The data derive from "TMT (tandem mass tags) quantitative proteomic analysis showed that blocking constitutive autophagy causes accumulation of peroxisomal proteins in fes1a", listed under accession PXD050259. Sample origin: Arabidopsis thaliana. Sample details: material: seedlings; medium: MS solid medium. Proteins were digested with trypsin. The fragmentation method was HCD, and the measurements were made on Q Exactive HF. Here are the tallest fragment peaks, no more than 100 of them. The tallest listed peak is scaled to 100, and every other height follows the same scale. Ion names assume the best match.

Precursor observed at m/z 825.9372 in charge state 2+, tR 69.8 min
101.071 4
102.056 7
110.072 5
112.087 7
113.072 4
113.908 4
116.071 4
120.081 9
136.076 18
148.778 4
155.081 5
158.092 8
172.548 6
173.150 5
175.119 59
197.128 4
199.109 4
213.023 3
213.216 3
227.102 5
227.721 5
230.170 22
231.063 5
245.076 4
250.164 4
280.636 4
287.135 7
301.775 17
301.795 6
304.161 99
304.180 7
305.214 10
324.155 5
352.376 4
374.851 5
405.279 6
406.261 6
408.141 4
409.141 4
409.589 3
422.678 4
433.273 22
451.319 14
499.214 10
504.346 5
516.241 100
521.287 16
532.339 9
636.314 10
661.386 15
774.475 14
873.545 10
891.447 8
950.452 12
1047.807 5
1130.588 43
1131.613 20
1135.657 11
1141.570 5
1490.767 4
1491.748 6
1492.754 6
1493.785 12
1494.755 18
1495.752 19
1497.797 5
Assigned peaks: [(101.071, "Q immonium"), (102.056, "E immonium"), (112.087, "R-NH3 immonium"), (120.081, "F immonium"), (158.092, "y(1)-NH3"), (175.119, "y(1)"), (245.076, "internal DE"), (287.135, "y(2)-NH3"), (304.161, "y(2)"), (305.214, "cleaved tag"), (405.279, "a(1)"), (433.273, "b(1)"), (499.214, "y(4)-NH3"), (504.346, "a(2)"), (516.241, "y(4)"), (532.339, "b(2)"), (661.386, "b(3)"), (774.475, "b(4)"), (873.545, "b(5)")]
Best candidate: [+304.2071]-QVEIVFDPDER
Est. probability: 99%
Runners-up: -
Modified residues: a TMTpro tag on the N-terminus | Elemental formula: C67[13C]7H116N16[15N]2O24 | Calculated mass: 1649.8585 Da | Mass error: +0.8 ppm | Cleavages seen: 8 of 10 | Protein: 4-diphosphocytidyl-2-C-methyl-D-erythritol kinase, chloroplastic (ISPE, O81014)